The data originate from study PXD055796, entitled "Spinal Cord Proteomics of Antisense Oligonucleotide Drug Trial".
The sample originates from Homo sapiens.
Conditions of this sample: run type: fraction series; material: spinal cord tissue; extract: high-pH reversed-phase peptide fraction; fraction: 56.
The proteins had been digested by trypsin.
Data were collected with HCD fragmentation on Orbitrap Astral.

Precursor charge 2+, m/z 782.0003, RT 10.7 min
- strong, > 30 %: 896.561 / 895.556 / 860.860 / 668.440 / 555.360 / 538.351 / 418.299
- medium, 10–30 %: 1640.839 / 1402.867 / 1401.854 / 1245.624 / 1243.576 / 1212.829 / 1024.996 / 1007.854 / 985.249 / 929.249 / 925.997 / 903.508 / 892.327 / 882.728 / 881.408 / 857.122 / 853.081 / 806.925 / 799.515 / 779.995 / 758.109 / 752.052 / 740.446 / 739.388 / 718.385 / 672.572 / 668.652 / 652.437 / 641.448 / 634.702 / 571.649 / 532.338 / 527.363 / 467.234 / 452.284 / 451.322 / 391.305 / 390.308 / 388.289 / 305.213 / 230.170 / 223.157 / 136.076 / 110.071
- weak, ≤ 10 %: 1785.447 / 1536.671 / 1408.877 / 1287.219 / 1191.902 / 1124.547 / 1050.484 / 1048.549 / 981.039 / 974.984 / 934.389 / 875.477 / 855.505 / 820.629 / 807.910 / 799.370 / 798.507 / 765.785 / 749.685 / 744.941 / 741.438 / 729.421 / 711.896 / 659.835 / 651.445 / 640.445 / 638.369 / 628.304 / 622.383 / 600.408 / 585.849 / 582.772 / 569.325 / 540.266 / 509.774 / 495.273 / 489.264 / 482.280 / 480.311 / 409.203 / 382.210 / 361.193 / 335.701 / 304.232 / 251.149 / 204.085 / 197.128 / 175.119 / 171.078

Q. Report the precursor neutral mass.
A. The neutral mass is 1561.986 Da, from (m/z − 1.00728) × 2.

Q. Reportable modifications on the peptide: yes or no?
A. Yes, it has a TMTpro tag on the N-terminus and a TMTpro tag on K8.

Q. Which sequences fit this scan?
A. (tmtpro)-IHIPFISK(tmtpro) (confidence 0.99)

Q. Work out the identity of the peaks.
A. b2 (555.360), b1 (418.299), b3 (668.440), y5 (895.556), y2 (538.351), cleaved tag (305.213), a1 (390.308), a2 (527.363), y1 (451.322), imm. H (110.071), y4 (798.507), y3 (651.445), a3 (640.445), int. HIPF (495.273)

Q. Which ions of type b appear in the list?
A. b1, b2 and b3.